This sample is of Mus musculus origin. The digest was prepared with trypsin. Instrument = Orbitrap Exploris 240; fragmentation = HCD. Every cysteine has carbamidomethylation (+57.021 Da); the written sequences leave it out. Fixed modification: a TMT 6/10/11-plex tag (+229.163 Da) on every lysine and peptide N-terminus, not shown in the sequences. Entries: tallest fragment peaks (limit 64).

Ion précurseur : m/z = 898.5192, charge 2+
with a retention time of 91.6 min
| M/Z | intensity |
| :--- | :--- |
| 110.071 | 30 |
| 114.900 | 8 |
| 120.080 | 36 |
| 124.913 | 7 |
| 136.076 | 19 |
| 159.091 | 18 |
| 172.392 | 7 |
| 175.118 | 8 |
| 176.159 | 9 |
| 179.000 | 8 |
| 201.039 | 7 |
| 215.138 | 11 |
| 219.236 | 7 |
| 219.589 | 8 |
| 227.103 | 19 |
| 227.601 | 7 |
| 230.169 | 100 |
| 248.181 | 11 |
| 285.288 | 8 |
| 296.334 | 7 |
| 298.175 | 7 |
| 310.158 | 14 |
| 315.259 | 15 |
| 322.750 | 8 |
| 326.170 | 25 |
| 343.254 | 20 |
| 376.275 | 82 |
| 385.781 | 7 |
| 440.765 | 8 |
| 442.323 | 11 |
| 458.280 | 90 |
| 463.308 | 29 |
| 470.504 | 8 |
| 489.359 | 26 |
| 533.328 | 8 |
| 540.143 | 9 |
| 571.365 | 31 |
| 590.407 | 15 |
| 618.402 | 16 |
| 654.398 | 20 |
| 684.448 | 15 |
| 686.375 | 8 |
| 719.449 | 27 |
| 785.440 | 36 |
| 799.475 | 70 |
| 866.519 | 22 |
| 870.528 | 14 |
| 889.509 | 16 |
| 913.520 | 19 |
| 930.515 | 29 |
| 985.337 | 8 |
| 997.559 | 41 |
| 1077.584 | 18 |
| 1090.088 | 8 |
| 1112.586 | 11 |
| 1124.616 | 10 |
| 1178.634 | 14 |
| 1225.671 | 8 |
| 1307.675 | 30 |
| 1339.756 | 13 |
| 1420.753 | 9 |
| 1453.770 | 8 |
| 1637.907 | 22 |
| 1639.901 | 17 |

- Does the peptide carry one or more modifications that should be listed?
  The answer is no.

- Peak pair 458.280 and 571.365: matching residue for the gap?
  The observed gap, 113.085, agrees with the residue mass of leucine or isoleucine (L/I), 113.084.

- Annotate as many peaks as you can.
  376.275 -> y1+; 489.359 -> y2+; 618.402 -> y3+; 719.449 -> y4+; 866.519 -> y5+; 997.559 -> y6+; 1112.586 -> y7+; 1225.671 -> y8+; 1453.770 -> y10+; 343.254 -> b1+; 458.280 -> b2+; 571.365 -> b3+; 684.448 -> b4+; 799.475 -> b5+; 930.515 -> b6+; 1077.584 -> b7+; 1178.634 -> b8+; 1307.675 -> b9+; 1420.753 -> b10+; 315.259 -> a1+; 889.509 -> p-H2O++; 120.080 -> F immonium; 230.169 -> tag ion

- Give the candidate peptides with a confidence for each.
    LDILDMFTEIK (secure)

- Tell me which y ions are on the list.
  y1, y2, y3, y4, y5, y6, y7, y8 and y10.